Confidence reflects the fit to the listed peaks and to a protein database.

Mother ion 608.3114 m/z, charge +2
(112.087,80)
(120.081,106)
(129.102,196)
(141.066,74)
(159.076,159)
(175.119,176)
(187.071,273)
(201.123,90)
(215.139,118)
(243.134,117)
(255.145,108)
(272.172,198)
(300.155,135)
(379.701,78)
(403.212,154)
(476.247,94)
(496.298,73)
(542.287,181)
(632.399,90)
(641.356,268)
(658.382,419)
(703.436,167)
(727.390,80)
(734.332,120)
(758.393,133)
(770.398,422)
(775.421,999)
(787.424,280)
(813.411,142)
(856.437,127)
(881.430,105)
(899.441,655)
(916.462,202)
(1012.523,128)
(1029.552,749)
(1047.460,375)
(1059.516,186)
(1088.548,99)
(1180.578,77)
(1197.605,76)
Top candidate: GEIEEVRMPR
Assignment confidence: 99%
Modifications: none
Formula: C50H86N16O17S
Calculated mass: 1214.6078 Da
Share of listed intensity explained: 60%
From protein: Ras GTPase-activating protein-binding protein gtbp-1 (gtbp-1, Q21351)
Protein positions: 357-366
Taxon: Caenorhabditis elegans
Precursor neutral mass: 1214.608 Da
Residues whose order the peaks leave open: G1-E2, V6-R7
Matched peaks: 1029.552 [y8] | 899.441 [y7-NH3] | 770.398 [y6-NH3] | 658.382 [y5] | 787.424 [y6] | 187.071 [b2] | 641.356 [y5-NH3] | 916.462 [y7] | 272.172 [y2] | 542.287 [y4-NH3] | 175.119 [y1] | 159.076 [a2] | 403.212 [y3] | 813.411 [b7] | 300.155 [b3] | 1012.523 [y8-NH3] | 215.139 [internal EI-CO] | 243.134 [internal EI] | 255.145 [y2-NH3] | 112.087 [imm(R-NH3)]

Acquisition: Derived from Caenorhabditis elegans. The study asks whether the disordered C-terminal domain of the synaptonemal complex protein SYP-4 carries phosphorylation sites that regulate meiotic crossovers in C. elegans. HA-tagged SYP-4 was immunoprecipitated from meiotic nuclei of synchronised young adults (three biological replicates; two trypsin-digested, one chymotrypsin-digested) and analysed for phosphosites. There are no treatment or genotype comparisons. Conditions of this sample: strain: syp-4::ha(ie29); gfp::cosa-1(meIs8); genotype: HA-tagged SYP-4, GFP-tagged COSA-1; material: meiotic nuclei from germline; time: young adult (48 hours after L1); medium: peptone-enriched nematode growth medium with E. coli OP50; treatment: bait: anti-HA antibody (SYP-4::HA); extract: anti-HA immunoprecipitation, in-gel digestion. Proteins were cut into peptides with chymotrypsin.